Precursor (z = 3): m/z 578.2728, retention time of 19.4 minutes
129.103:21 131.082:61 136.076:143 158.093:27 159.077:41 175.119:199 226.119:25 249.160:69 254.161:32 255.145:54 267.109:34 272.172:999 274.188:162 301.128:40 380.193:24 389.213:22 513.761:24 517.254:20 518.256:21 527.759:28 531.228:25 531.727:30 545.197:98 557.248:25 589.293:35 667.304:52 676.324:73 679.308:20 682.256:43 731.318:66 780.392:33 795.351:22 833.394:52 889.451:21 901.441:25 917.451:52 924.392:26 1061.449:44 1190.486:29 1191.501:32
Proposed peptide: SAIEHELHHYEDPR
How sure: very strong, 99%
Not ruled out: none found
Monoisotopic mass: 1731.7965 Da; Neutral mass: 1731.797 Da; Stretches of unproven order: S1-A2, I3-E6, Y10-D12
Annotation:
y1: 175.119
y2: 272.172
y5: 679.308
b2: 159.077
b6: 667.304
b7: 780.392
b8: 917.451
b9++: 527.759
b12++: 731.318
y1-NH3: 158.093
y2-H2O: 254.161
y2-NH3: 255.145
a2: 131.082
a8: 889.451
int. EH: 267.109
int. HY: 301.128
int. IEH: 380.193
int. HELH: 517.254
int. HYED: 545.197
imm. Y: 136.076

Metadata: Protease used: trypsin. The instrument in this experiment was Q Exactive.